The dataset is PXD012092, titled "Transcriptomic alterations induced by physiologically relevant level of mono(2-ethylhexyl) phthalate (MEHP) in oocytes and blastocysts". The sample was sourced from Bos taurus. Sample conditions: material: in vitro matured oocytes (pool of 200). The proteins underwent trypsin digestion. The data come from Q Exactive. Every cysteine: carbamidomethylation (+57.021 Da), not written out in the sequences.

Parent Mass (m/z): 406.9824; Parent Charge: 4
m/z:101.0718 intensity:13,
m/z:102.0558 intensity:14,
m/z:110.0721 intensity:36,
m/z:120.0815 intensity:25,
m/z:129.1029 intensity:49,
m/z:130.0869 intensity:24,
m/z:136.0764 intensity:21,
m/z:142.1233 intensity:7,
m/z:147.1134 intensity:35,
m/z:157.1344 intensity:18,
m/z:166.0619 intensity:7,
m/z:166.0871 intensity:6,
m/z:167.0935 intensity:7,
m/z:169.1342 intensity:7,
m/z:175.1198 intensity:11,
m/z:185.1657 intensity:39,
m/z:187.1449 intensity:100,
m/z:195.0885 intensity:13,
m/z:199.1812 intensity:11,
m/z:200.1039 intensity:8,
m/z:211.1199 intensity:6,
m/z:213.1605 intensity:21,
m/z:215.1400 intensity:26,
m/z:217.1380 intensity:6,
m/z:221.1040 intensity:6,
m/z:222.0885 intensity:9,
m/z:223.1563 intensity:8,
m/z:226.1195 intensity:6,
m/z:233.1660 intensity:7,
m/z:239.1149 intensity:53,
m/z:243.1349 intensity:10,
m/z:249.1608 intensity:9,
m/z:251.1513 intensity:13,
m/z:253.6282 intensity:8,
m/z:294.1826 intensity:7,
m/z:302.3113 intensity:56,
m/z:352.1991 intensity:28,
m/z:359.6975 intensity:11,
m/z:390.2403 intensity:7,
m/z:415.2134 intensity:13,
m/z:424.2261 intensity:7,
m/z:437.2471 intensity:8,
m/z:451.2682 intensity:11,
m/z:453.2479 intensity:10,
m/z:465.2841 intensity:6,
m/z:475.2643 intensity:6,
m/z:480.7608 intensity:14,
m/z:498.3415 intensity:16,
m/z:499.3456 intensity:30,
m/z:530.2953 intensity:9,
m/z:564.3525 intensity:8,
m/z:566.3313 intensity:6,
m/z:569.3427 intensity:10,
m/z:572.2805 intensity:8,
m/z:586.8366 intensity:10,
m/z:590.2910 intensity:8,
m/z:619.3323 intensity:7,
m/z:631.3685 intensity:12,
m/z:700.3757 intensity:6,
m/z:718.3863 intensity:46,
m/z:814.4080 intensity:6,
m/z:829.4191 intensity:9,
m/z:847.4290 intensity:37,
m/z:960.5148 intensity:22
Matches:
1) TLTHLVLEGSVRGDK (99%)
Formula: C70H121N21O23
Error: +3.7 ppm
Share of listed intensity explained: 50%
Cleavages seen: 9 of 14
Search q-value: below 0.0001
Protein's organism: Bos taurus
Residues the ladder does not order: T1-L2, G9-V11, R12-D14
Identified fragments:
m/z 147.1134: y1
m/z 475.2643: y4
m/z 718.3863: y7
m/z 359.6975: y7++
m/z 847.4290: y8
m/z 960.5148: y9
m/z 480.7608: y9++
m/z 530.2953: y10++
m/z 586.8366: y11++
m/z 437.2471: y12+++
m/z 215.1400: b2
m/z 453.2479: b4
m/z 566.3313: b5
m/z 129.1029: y1-H2O
m/z 130.0869: y1-NH3
m/z 700.3757: y7-H2O
m/z 829.4191: y8-H2O
m/z 415.2134: y8-H2O++
m/z 187.1449: a2
m/z 352.1991: internal LTH
m/z 451.2682: internal THLV
m/z 465.2841: internal LTHL
m/z 102.0558: imm(E)
m/z 110.0721: imm(H)